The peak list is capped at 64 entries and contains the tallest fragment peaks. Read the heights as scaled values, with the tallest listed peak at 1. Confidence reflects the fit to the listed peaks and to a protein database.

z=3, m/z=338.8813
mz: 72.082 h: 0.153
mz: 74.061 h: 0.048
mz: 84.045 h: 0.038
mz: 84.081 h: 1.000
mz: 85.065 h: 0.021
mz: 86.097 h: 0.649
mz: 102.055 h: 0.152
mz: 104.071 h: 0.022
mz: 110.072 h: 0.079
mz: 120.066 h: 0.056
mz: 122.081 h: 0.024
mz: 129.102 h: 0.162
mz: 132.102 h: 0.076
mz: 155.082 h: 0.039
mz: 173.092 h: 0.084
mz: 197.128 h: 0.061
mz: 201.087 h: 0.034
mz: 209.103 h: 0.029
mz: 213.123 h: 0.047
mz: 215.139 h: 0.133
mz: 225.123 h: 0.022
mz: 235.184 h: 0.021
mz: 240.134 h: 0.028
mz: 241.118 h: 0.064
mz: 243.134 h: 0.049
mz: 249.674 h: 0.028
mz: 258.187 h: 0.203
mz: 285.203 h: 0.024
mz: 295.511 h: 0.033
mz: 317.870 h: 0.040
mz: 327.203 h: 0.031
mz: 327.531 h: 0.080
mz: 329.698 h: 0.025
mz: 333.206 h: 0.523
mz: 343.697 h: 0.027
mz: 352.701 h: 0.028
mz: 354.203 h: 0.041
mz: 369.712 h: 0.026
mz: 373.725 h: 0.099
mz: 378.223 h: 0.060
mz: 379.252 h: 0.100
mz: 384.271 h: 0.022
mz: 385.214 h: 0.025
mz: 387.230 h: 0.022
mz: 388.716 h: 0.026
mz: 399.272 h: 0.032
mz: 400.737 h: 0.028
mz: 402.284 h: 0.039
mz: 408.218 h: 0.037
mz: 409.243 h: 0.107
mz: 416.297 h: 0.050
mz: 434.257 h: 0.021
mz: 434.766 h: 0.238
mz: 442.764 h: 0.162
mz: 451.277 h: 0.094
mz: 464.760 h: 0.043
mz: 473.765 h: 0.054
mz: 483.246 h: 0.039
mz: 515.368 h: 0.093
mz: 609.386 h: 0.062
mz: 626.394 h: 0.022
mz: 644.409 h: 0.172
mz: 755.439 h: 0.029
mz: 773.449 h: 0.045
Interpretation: KELEVRKL (confident, 99%)
Modified residues: none
Formula: C45H83N13O13
From protein: NADH dehydrogenase [ubiquinone] 1 beta subcomplex subunit 5, mitochondrial (NDUFB5, O43674)
Organism: Homo sapiens
Ion assignments:
  132.102 y1
  416.297 y3
  515.368 y4
  258.187 y4^2
  644.409 y5
  379.252 y6^2
  755.439 b6
  378.223 b6^2
  399.272 y3-NH3
  249.674 y4-NH3^2
  626.394 y5-H2O
  434.766 y7-H2O^2
  240.134 b2-H2O
  241.118 b2-NH3
  354.203 b3-NH3
  483.246 b4-NH3
  369.712 b6-NH3^2
  333.206 precursor-NH3^3
  215.139 int EL-CO
  225.123 int EL-H2O
  243.134 int EL
  285.203 int RK
  384.271 int VRK
  72.082 immonium V
  84.045 immonium E-H2O
  84.081 immonium K-NH3
  86.097 immonium L/I
  102.055 immonium E

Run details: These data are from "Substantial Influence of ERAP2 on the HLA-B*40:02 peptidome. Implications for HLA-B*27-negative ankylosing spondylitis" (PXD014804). The sample comes from Homo sapiens. HLA class I peptides immunopurified from 1x10^9 cells with W6/32 antibody, eluted with 1% TFA, 5 kDa filtered; Reprosil C18-Aqua capillary column, 180 min 7-40% acetonitrile gradient, Q Exactive Plus data-dependent MS/MS. The sample: strain: HMy2.C1R transfected with HLA-B*40:02; material: B lymphoblastoid cells; extract: HLA class I-bound peptides (W6/32 immunoaffinity, acid elution). The peptides were analyzed without enzymatic digestion. Peptide fragmentation: HCD.